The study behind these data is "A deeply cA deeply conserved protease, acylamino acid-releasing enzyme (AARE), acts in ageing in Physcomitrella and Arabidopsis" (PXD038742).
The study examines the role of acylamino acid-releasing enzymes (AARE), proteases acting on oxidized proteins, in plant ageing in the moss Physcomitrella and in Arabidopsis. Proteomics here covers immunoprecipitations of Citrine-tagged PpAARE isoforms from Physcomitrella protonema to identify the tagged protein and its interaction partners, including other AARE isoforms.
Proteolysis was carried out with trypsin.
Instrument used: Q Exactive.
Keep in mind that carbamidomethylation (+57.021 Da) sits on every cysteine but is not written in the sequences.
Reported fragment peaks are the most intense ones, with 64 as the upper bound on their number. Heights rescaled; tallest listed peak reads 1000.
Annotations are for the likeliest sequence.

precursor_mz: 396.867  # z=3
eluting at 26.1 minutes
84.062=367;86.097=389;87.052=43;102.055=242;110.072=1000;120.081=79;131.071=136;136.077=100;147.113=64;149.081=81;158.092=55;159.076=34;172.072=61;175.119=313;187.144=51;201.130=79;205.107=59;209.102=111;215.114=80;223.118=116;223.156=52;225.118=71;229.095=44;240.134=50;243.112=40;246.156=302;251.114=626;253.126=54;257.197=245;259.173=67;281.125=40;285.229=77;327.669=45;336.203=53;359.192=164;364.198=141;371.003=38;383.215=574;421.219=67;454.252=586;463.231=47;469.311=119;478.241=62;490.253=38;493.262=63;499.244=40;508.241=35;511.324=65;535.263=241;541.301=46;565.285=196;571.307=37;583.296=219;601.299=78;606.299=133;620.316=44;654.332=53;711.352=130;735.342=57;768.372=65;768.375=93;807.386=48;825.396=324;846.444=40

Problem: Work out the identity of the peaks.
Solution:
m/z 175.119: y(1) +R
m/z 246.156: y(2) +A
m/z 383.215: y(3) +H
m/z 454.252: y(4) +A
m/z 583.296: y(5) +E
m/z 654.332: y(6) +A
m/z 327.669: y(6)++
m/z 711.352: y(7) +G
m/z 768.375: y(8) +G
m/z 825.396: y(9) +G
m/z 251.114: b(2) +[Acetyl]-AH
m/z 364.198: b(3) +L
m/z 421.219: b(4) +G
m/z 478.241: b(5) +G
m/z 535.263: b(6) +G
m/z 606.299: b(7) +A
m/z 735.342: b(8) +E
m/z 158.092: y(1)-NH3
m/z 565.285: y(5)-H2O
m/z 807.386: y(9)-H2O
m/z 223.118: a(2)
m/z 336.203: a(3)
m/z 172.072: internal GGG
m/z 209.102: internal AH
m/z 86.097: L/I immonium
m/z 102.055: E immonium
m/z 110.072: H immonium

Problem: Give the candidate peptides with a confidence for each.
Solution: [Acetyl]-AHLGGGAEAHAR
Certainty: very strong, 99%

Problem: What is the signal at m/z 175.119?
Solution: The ion y(1) gives the peak at m/z 175.119; it corresponds to the last residue (R), charge 1+.

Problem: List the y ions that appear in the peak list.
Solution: y1, y2, y3, y4, y5, y6, y7, y8 and y9.

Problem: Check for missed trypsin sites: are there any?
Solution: Zero.

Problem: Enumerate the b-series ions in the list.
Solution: b2, b3, b4, b5, b6, b7 and b8.